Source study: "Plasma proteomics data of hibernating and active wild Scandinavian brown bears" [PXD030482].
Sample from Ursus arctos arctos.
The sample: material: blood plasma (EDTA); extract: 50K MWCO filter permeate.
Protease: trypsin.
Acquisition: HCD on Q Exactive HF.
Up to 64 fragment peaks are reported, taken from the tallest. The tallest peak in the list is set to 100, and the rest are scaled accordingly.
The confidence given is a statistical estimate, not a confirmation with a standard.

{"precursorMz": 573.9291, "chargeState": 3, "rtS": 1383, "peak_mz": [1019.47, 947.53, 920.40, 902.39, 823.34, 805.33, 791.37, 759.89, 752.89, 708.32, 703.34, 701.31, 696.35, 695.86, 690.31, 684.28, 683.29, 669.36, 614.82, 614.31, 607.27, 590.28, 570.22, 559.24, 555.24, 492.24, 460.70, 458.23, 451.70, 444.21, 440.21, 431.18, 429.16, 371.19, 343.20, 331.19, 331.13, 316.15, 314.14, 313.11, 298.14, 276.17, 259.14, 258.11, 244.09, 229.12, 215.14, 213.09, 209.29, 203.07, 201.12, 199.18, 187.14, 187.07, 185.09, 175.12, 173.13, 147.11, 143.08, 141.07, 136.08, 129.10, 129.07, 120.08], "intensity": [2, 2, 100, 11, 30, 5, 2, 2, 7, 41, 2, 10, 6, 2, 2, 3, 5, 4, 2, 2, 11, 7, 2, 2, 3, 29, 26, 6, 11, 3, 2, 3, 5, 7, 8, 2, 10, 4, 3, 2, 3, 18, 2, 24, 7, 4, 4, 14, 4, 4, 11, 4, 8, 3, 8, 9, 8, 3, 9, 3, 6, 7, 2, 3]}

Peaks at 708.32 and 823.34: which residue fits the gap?
Delta = 115.02; match: aspartate (D) (residue mass 115.03).

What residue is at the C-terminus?
Arginine, symbol R.

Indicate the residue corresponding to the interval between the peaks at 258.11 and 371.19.
The step is 113.08; leucine or isoleucine (L/I) has residue mass 113.08 and matches it.

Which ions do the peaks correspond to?
m/z 143.08: b2
m/z 173.13: internal LS-CO
m/z 175.12: y1
m/z 185.09: internal PD-CO
m/z 187.07: internal AD
m/z 201.12: internal LS
m/z 203.07: internal SD
m/z 213.09: internal PD
m/z 229.12: internal DL
m/z 244.09: internal DQ
m/z 258.11: b3
m/z 259.14: y2-NH3
m/z 276.17: y2
m/z 298.14: internal DLS-H2O
m/z 313.11: internal SDQ-H2O
m/z 314.14: internal PDT
m/z 316.15: internal DLS
m/z 331.13: internal SDQ
m/z 343.20: a4
m/z 371.19: b4
m/z 429.16: internal PDTD
m/z 431.18: internal DLSD
m/z 440.21: b5-H2O
m/z 444.21: internal LSDQ
m/z 451.70: y8-H2O^2
m/z 458.23: b5
m/z 460.70: y8^2
m/z 492.24: y4
m/z 555.24: b6-H2O
m/z 607.27: y5
m/z 684.28: b7-NH3
m/z 690.31: y6-H2O
m/z 701.31: b7
m/z 708.32: y6
m/z 805.33: y7-H2O
m/z 823.34: y7
m/z 902.39: y8-H2O
m/z 920.40: y8
m/z 1019.47: y9

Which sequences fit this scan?
AADLSDQVPDTDSETR
Certainty: 99%

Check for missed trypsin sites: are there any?
Missed cleavages: none.

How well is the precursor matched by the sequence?
Calculation gives m/z 573.9271, hence an error of +3.5 ppm.